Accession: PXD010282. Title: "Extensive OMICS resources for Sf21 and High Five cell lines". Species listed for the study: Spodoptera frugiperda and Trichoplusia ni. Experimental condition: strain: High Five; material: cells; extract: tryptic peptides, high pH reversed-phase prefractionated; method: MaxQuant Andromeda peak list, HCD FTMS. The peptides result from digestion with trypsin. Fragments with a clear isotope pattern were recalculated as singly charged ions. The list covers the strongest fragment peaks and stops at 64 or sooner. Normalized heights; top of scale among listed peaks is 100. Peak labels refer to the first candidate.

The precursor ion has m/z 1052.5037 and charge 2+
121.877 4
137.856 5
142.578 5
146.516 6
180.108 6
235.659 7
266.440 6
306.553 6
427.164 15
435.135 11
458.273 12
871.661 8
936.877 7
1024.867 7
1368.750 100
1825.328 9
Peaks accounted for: y13 1368.750, y4 458.273, b3 435.135
Peptide call: [Gln->pyro-Glu]-QYC[Carbamidomethyl]TEAPQGTALLTEPVSR, low, 60%; else anything else, low, 40%